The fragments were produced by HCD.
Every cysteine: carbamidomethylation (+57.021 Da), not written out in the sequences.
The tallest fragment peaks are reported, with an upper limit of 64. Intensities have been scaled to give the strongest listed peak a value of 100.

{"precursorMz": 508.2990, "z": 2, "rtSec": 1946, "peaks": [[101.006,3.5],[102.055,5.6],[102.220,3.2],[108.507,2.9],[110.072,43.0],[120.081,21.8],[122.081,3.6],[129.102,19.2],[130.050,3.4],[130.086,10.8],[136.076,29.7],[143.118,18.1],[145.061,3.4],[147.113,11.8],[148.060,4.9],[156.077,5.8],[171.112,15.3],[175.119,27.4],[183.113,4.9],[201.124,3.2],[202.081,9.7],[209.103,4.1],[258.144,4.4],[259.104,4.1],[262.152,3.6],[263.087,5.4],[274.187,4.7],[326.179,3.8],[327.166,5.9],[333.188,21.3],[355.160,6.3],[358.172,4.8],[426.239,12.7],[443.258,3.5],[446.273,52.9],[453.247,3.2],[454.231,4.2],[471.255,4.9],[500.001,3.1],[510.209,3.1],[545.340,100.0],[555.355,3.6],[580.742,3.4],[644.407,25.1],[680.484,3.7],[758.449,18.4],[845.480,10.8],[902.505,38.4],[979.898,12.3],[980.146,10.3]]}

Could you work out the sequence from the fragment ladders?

Precursor m/z 508.2990, charge 2+, neutral mass 1014.583 Da.

y series, reading in from the C-terminus, initial value water plus a proton (19.018):
y1 175.119: +156.101 = R
y2 262.152: +87.033 = S
y3 333.188: +71.036 = A
y4 446.273: +113.085 = L/I
y5 545.340: +99.067 = V
y6 644.407: +99.067 = V
y7 758.449: +114.042 = N
y8 845.480: +87.031 = S
y9 902.505: +57.025 = G
Delta mass, final y ion to intact peptide (MH+): 113.09 = L/I

b series (read from the N-terminus; start 1.007, a proton):
b2 171.112: +170.105 = tentatively A + V, or G + L/I, order unknown
b3 258.144: +87.032 = S
b5 471.255: +213.111 = tentatively G + R, or N + V, order unknown

LGSNVVIASR is the matched peptide, and its calculated mass is 1014.582 Da. The ladders do not distinguish L from I.

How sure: secure
Fragment assignments: 143.12 -> a2; 145.06 -> internal GS; 171.11 -> b2; 175.12 -> y1; 202.08 -> internal SN; 258.14 -> b3; 259.10 -> internal GSN; 262.15 -> y2; 333.19 -> y3; 355.16 -> b4-NH3; 358.17 -> internal GSNV; 443.26 -> a5; 446.27 -> y4; 453.25 -> b5-H2O; 454.23 -> b5-NH3; 471.26 -> b5; 545.34 -> y5; 644.41 -> y6; 758.45 -> y7; 845.48 -> y8; 902.51 -> y9